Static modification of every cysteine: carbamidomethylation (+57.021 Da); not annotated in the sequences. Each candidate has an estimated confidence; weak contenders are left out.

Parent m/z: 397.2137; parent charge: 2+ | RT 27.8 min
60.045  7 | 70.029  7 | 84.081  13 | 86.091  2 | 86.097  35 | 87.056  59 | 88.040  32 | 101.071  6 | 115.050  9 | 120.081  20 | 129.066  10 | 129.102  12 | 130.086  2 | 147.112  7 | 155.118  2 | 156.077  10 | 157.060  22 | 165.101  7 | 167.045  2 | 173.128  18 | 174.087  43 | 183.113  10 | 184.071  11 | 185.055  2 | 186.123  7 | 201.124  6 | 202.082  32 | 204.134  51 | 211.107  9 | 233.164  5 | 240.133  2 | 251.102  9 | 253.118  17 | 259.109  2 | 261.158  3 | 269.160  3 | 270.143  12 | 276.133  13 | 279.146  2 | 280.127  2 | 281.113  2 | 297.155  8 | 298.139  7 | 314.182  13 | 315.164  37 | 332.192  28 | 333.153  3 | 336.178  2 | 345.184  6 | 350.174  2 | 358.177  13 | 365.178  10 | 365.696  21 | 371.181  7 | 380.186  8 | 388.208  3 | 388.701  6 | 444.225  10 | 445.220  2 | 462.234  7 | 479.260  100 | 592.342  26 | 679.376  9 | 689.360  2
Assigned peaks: 147.11 -> y(1) +K, 204.13 -> y(2) +G, 332.19 -> y(3) +Q, 479.26 -> y(4) +F, 240.13 -> y(4) 2+, 592.34 -> y(5) +L, 679.38 -> y(6) +S, 202.08 -> b(2) +NS, 315.16 -> b(3) +L, 462.23 -> b(4) +F, 129.10 -> y(1)-H2O, 130.09 -> y(1)-NH3, 186.12 -> y(2)-H2O, 314.18 -> y(3)-H2O, 184.07 -> b(2)-H2O, 185.06 -> b(2)-NH3, 297.16 -> b(3)-H2O, 298.14 -> b(3)-NH3, 444.23 -> b(4)-H2O, 87.06 -> a(1), 174.09 -> a(2), 388.21 -> precursor-H2O 2+, 388.70 -> precursor-NH3 2+, 173.13 -> SL-CO internal, 183.11 -> SL-H2O internal, 201.12 -> SL internal, 233.16 -> LF-CO internal, 261.16 -> LF internal, 276.13 -> FQ internal, 333.15 -> FQG internal, 60.05 -> imm(S), 84.08 -> imm(K-NH3), 86.10 -> imm(L/I), 101.07 -> imm(Q), 120.08 -> imm(F)
Leading candidate: NSLFQGK
Conf.: near certain, 99%
Other contenders: none close
Modified residues: none; Chemical formula: C35H56N10O11; Precursor error: -0.2 ppm; Matched intensity: 73%; Bond coverage: 6 of 6; Order not fixed by the main ion series: none

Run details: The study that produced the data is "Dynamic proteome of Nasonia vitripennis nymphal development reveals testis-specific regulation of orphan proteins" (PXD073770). Species sampled: Nasonia vitripennis. Digestion enzyme: trypsin. Measurements were performed with Q Exactive HF as the instrument.